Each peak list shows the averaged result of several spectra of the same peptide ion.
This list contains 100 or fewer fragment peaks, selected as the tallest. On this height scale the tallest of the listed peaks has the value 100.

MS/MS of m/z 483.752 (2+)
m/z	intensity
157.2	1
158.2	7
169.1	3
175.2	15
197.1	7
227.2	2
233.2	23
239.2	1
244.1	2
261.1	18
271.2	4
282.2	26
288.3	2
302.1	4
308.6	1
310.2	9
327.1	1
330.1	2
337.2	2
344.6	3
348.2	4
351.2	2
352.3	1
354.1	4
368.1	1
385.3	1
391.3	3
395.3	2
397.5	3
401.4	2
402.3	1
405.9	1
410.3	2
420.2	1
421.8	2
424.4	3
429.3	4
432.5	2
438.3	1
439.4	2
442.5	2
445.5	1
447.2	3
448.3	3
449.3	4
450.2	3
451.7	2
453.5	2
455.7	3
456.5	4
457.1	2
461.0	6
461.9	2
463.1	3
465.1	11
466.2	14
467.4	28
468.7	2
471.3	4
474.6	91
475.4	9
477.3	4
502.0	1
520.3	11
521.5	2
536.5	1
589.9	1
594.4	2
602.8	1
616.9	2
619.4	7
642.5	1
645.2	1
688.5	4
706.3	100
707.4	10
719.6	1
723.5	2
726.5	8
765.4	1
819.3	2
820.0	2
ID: FLSVEM(+15.99)PK
Probability correct: 99%
Mods: oxidation on M6; Organism: Schizosaccharomyces pombe; Order not fixed by the main ion series: M6-K8
Marked peaks:
y6+	706.3
parent-H2O++	474.6
a2+	233.2
b2+	261.1
y4+	520.3
y6+ isotope	707.4
y5++	310.2
y5+	619.4
b3+	348.2
b4-H2O+	429.3
y3+	391.3
b4+	447.2
y7+	819.3
y2-NH3+	227.2

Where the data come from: The material is from Schizosaccharomyces pombe. Fragmented using CID. The fragment scans are low resolution (about ±0.5 m/z).